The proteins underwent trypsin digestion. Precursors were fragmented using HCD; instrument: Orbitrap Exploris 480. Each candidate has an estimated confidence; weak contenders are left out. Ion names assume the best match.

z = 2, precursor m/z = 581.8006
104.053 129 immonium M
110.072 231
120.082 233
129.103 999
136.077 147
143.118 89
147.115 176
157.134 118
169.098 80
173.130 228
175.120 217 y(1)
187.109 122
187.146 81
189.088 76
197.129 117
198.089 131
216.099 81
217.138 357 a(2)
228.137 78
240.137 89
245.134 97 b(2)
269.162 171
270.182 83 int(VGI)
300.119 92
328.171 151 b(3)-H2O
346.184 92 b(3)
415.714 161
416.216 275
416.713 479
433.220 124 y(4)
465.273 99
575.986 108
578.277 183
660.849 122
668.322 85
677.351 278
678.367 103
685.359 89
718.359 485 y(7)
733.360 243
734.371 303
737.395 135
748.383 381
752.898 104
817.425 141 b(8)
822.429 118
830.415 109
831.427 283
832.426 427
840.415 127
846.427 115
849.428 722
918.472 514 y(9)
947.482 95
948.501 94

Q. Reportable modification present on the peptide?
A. No, there is none to report.

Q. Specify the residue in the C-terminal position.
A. That is arginine (R).

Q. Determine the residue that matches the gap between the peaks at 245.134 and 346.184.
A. The gap amounts to 101.050; the matching residue is threonine (T) at residue mass 101.048.

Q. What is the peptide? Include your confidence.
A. {"MITVGIDSGNR": "firm, 99%"}

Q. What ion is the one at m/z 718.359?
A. At m/z 718.359 the ion is y(7), which denotes the last 7 residues (GIDSGNR), charge 1+.